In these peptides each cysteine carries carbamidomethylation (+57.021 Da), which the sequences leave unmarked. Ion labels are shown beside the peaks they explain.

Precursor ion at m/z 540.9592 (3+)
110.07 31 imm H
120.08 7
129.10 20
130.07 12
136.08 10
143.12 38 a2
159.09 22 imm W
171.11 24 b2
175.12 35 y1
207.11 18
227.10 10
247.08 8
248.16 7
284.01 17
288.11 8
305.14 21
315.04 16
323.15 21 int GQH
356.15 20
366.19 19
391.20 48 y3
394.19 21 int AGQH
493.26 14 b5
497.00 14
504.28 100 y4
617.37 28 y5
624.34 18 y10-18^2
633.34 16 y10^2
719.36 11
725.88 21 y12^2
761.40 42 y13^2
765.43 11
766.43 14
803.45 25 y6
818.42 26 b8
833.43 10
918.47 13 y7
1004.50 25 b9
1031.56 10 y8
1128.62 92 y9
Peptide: VAGQHPLDWLLTDR
Match probability: 99%
PTMs: none | Molecular formula: C73H113N21O21 | Theoretical neutral mass: 1619.8420 Da | Intensity explained: 73% | Bonds covered: 11 of 13 | Protein match: BMP/retinoic acid-inducible neural-specific protein 2 (BRINP2, Q9C0B6) | Location: 49-62 | Measured neutral mass: 1619.856 Da | Residues whose order the peaks leave open: G3-Q4, T12-D13

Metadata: Sample source (organism): Homo sapiens. Fragmentation | HCD.